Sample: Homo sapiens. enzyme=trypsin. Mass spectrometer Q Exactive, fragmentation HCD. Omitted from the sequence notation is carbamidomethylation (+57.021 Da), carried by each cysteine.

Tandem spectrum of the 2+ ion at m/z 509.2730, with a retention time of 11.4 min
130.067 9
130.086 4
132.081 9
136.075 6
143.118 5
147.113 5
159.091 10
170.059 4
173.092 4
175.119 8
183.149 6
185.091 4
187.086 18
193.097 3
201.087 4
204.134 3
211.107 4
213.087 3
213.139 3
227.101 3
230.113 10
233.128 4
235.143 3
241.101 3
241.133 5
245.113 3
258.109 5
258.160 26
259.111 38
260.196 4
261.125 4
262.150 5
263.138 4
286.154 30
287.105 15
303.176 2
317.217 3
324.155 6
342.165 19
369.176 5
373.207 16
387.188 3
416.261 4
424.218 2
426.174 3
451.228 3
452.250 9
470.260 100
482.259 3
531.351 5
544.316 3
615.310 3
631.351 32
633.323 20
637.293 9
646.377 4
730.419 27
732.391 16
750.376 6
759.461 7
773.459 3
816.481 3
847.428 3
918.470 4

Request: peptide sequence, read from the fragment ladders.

For the precursor at m/z 509.2730 in charge state 2+, the neutral mass is 1016.531 Da.

The y series is read from the C-terminus and starts from water plus a proton (19.018):
y1 147.113: +128.095 = K
y3 373.207: +226.094 = possibly E + P (order not shown)
y4 470.260: +97.053 = P
y5 633.323: +163.063 = Y
y6 732.391: +99.068 = V
y7 918.470: +186.079 = W
From the final y ion to the full peptide (MH+): 99.07 = V

Reading, N- to C-terminus: VWVYP<226.094>K (unresolved stretches are given as masses).

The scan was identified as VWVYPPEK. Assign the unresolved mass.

PE weighs 226.095, for the gap of 226.094.
Calculated mass 1016.533 Da; observed 1016.531 Da.

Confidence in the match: 0.99
Assignments:
* 130.086 = y1-NH3
* 136.075 = imm(Y)
* 147.113 = y1
* 159.091 = imm(W)
* 227.101 = int. PE
* 235.143 = int. VY-CO
* 258.160 = a2
* 263.138 = int. VY
* 286.154 = b2
* 324.155 = int. PPE
* 373.207 = y3
* 451.228 = y7-NH3²⁺
* 452.250 = y4-H2O
* 470.260 = y4
* 615.310 = y5-H2O
* 633.323 = y5
* 732.391 = y6
* 918.470 = y7